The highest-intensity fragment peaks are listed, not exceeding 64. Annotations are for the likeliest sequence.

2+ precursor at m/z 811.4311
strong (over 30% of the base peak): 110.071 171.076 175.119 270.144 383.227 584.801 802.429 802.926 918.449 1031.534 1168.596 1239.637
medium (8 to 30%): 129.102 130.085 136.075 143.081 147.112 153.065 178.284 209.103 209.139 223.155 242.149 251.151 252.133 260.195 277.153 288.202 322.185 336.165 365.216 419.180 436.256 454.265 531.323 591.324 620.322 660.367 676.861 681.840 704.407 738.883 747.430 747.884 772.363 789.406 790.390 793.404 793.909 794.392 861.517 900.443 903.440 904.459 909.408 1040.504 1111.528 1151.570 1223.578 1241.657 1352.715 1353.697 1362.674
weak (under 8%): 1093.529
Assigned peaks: 147.112 = y1 +K | 260.195 = y2 +L | 531.323 = y4 +RD | 660.367 = y5 +E | 789.406 = y6 +E | 918.449 = y7 +E | 1031.534 = y8 +L | 1168.596 = y9 +H | 584.801 = y9 2+ | 1239.637 = y10 +A | 620.322 = y10 2+ | 1352.715 = y11 +L | 676.861 = y11 2+ | 171.076 = b2 +[+42.0106]-AG | 270.144 = b3 +V | 383.227 = b4 +L | 454.265 = b5 +A | 591.324 = b6 +H | 704.407 = b7 +L | 1362.674 = b12 | 681.840 = b12 2+ | 129.102 = y1-H2O | 130.085 = y1-NH3 | 900.443 = y7-H2O | 1151.570 = y9-NH3 | 153.065 = b2-H2O | 252.133 = b3-H2O | 365.216 = b4-H2O | 436.256 = b5-H2O | 143.081 = a2 | 242.149 = a3 | 802.429 = prec-H2O 2+ | 209.103 = AH internal | 223.155 = HL-CO internal | 251.151 = HL internal | 322.185 = LAH internal | 110.071 = imm H | 802.926 = prec-H2O 2+ isotope
Possible sequences:
1. [+42.0106]-AGVLAHLEEERDLK [0.85]
Calculated mass: 1620.8471 Da
Mass error: +0.3 ppm
Cleavages seen: 11 of 13

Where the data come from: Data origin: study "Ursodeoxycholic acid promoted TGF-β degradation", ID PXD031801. Sampled organism(s): Mus musculus. Digestion protease: trypsin. The peptide ions were fragmented by HCD; the mass spectrometer was Orbitrap Fusion Lumos.